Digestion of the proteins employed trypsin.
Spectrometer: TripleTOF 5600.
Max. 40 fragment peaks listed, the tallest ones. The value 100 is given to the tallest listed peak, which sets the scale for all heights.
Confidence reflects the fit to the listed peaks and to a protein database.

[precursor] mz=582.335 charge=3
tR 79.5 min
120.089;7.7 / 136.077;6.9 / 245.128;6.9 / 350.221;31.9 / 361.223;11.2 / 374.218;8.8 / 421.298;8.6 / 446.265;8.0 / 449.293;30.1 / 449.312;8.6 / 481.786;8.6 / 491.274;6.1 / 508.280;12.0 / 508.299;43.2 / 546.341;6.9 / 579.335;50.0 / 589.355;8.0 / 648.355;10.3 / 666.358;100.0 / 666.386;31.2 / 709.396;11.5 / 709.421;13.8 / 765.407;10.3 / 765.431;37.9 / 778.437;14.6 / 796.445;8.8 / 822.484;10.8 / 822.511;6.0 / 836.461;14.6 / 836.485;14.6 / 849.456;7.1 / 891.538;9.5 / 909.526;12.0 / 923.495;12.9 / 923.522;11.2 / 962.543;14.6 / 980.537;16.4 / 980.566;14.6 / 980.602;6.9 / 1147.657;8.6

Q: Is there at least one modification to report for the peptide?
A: Modifications to report: none.

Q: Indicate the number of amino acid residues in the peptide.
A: Residue count: 16.

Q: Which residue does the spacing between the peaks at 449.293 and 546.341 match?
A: For a gap of 97.048, the match is proline (P), with residue mass 97.053.

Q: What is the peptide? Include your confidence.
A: LVHVPYLSAVSAFVSR
Estimated confidence: very high
Competing matches: nothing close

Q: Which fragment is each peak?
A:
y3: 361.223
y4: 508.280
y5: 579.335
y6: 666.358
y7: 765.431
y8: 836.461
y9: 923.495
b3: 350.221
b4: 449.293
b5: 546.341
b6: 709.396
b7: 822.484
b8: 909.526
b9: 980.566
y2-NH3: 245.128
y6-H2O: 648.355
y7-H2O²⁺: 374.218
b8-H2O²⁺: 446.265
b9-H2O: 962.543
b9-H2O²⁺: 481.786
immonium Y: 136.077

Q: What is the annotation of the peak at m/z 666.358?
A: The peak at m/z 666.358 belongs to y6, i.e. the last 6 residues (SAFVSR), charge 1+.

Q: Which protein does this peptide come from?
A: monogalactosyldiacylglycerol synthase (MGD, H1AFJ8), residues 198 to 213.

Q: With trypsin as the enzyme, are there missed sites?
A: Missed sites: 0.